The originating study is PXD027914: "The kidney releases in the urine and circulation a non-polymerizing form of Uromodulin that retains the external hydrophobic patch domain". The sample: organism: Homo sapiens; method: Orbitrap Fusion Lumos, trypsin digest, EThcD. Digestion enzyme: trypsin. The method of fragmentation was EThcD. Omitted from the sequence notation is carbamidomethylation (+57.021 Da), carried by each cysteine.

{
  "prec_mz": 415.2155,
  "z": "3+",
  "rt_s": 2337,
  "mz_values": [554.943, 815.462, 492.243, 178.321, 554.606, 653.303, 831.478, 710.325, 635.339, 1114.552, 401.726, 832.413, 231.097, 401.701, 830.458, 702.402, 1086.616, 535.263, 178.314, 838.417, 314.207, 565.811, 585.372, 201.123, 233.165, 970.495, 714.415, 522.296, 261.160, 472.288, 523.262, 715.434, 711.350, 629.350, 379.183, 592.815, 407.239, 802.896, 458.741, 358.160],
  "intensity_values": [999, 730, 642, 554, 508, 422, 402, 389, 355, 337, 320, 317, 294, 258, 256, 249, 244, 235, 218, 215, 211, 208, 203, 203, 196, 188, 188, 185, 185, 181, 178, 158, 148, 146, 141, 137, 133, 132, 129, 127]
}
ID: FLELDHPTSGK
Reliability: almost certain
Elemental formula: C56H86N14O18
Mass error: +0.2 ppm
Explained intensity: 19%
Bond coverage: 5 of 10
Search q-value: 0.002
What each peak is: 492.243 y9++; 838.417 z8; 261.160 b2 +FL; 635.339 c5; 970.495 c8 +HPT; 1114.552 c10 +SG; 233.165 a2